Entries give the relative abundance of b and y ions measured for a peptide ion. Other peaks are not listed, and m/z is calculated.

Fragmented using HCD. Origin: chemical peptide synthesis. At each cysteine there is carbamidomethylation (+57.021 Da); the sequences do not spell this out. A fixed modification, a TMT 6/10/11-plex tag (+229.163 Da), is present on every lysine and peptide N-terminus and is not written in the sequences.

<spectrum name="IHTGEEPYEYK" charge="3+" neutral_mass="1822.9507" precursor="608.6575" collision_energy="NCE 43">
<mzs>240.6602 291.1841 319.6948 343.2543 376.2757 384.2161 448.7374 480.3132 497.2638 539.3391 581.3608 638.3823 668.3817 767.4249 831.4450 896.4675 928.4977</mzs>
<intensities>0.270 0.240 0.390 0.740 0.860 0.390 0.230 0.800 0.190 1.000 0.200 0.220 0.740 0.350 0.410 0.220 0.230</intensities>
<label>"b2^2+" "b3^2+" "b4^2+" "b1" "y1" "b5^2+" "b6^2+" "b2" "b7^2+" "y2" "b3" "b4" "y3" "b5" "y4" "b6" "y5"</label>
</spectrum>

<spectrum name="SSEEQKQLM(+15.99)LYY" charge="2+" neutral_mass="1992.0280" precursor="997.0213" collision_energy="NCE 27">
<mzs>317.2022 345.1445 404.2343 533.2769 574.3216 605.2640 638.3509 662.3195 694.8929 768.4106 790.3781 824.9526 906.4843 1147.6359 1203.6646 1275.6945 1331.7230 1388.7786 1460.7656</mzs>
<intensities>0.050 0.030 0.020 0.070 0.060 0.020 0.150 0.090 0.340 0.630 0.040 0.780 1.000 0.060 0.020 0.080 0.040 0.090 0.040</intensities>
<label>"b1" "y2" "b2" "b3" "b6^2+" "y4" "b7^2+" "b4" "b8^2+" "b9^2+" "b5" "b10^2+" "b11^2+" "b6" "y7" "b7" "y8" "b8" "y9"</label>
</spectrum>

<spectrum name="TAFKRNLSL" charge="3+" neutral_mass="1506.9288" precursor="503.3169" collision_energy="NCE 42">
<mzs>132.1019 219.1339 331.2179 402.2550 446.2609 453.7943 531.8448 549.3234 553.8478 588.8663 589.3664 602.3621 645.4083</mzs>
<intensities>0.298 0.368 0.438 0.947 0.035 1.000 0.140 0.263 0.193 0.088 0.211 0.105 0.053</intensities>
<label>"y1" "y2" "b1" "b2" "y4" "b4^2+" "b5^2+" "b3" "y7^2+" "b6^2+" "y8^2+" "y5" "b7^2+"</label>
</spectrum>

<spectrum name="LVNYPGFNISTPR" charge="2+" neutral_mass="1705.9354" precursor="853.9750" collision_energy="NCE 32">
<mzs>175.1190 272.1717 343.2543 373.2194 442.3227 460.2514 494.7642 556.3656 573.3355 576.2958 687.3784 719.4290 816.4817 873.5032 891.4683 988.5211 1020.5716 1134.6145 1151.5844 1247.6986 1265.6273 1334.7306 1364.6957 1435.7783</mzs>
<intensities>0.090 0.190 0.940 0.050 0.530 0.080 0.020 0.680 0.050 0.020 0.060 0.750 0.010 0.190 0.080 1.000 0.110 0.190 0.240 0.090 0.510 0.060 0.500 0.070</intensities>
<label>"y1" "y2" "b1" "y3" "b2" "y4" "y9^2+" "b3" "y5" "y10^2+" "y6" "b4" "b5" "b6" "y8" "y9" "b7" "b8" "y10" "b9" "y11" "b10" "y12" "b11"</label>
</spectrum>

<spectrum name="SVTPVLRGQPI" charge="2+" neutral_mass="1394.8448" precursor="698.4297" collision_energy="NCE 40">
<mzs>132.1019 229.1547 317.2022 414.2347 416.2707 491.8160 517.3184 520.3267 540.3322 584.3560 683.4199 713.4395 782.4883 826.5236 879.5411 980.5887 1039.6461 1079.6571 1167.7047</mzs>
<intensities>0.060 1.000 0.660 0.020 0.470 0.210 0.750 0.100 0.020 0.150 0.070 0.510 0.020 0.190 0.390 0.170 0.050 0.110 0.090</intensities>
<label>"y1" "y2" "b1" "y4" "b2" "b7^2+" "b3" "b8^2+" "y10^2+" "b9^2+" "y6" "b5" "y7" "b6" "y8" "y9" "b8" "y10" "b9"</label>
</spectrum>

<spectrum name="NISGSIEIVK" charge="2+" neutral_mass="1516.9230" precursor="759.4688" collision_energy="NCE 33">
<mzs>344.2131 376.2757 457.2972 475.3441 544.3292 588.4282 601.3507 688.3827 717.4708 801.4668 830.5549 917.5869 930.5094 974.6083 1043.5934 1061.6404 1142.6619 1174.7245</mzs>
<intensities>0.820 1.000 0.600 0.490 0.330 0.370 0.130 0.270 0.350 0.240 0.140 0.070 0.380 0.190 0.280 0.410 0.180 0.130</intensities>
<label>"b1" "y1" "b2" "y2" "b3" "y3" "b4" "b5" "y4" "b6" "y5" "y6" "b7" "y7" "b8" "y8" "b9" "y9"</label>
</spectrum>

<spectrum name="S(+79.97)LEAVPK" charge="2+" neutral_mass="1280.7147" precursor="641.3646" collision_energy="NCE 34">
<mzs>376.2757 397.1686 473.3285 572.3969 639.2952 643.4340 710.3323 772.4766 809.4008 885.5607</mzs>
<intensities>0.060 0.140 1.000 0.110 0.080 0.130 0.080 0.070 0.120 0.060</intensities>
<label>"y1" "b1" "y2" "y3" "b3" "y4" "b4" "y5" "b5" "y6"</label>
</spectrum>

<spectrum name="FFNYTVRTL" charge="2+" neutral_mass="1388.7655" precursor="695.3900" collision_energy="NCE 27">
<mzs>132.1019 233.1496 377.2386 389.2507 488.3191 524.3070 579.3189 589.3668 629.8427 638.3500 752.4301 801.4133 866.4730 902.4610 1001.5294 1013.5414</mzs>
<intensities>0.040 0.230 0.540 0.090 0.070 0.160 1.000 0.060 0.300 0.220 0.100 0.150 0.120 0.180 0.180 0.300</intensities>
<label>"y1" "y2" "b1" "y3" "y4" "b2" "b7^2+" "y5" "b8^2+" "b3" "y6" "b4" "y7" "b5" "b6" "y8"</label>
</spectrum>

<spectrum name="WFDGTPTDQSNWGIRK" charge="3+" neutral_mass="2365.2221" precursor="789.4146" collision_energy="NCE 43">
<mzs>266.6920 323.2341 351.7448 376.2757 416.2495 444.7845 501.8059 532.3768 563.3179 609.3513 645.4609 666.8647 678.3448 702.4824 717.3885 735.3663 765.9149 836.4140 844.9495 888.5617 1002.6046 1034.5144 1089.6366 1149.5414 1217.6952 1433.7699 1530.8226 1688.8917</mzs>
<intensities>0.020 0.030 0.070 1.000 0.990 0.120 0.040 0.080 0.280 0.460 0.020 0.040 0.850 0.140 0.030 0.340 0.240 0.470 0.100 0.090 0.060 0.020 0.090 0.100 0.160 0.020 0.070 0.020</intensities>
<label>"y2^2+" "y3^2+" "y4^2+" "y1" "b1" "y5^2+" "y6^2+" "y2" "b2" "y8^2+" "y3" "y9^2+" "b3" "y4" "y10^2+" "b4" "y11^2+" "b5" "y13^2+" "y5" "y6" "b7" "y7" "b8" "y8" "y10" "y11" "y13"</label>
</spectrum>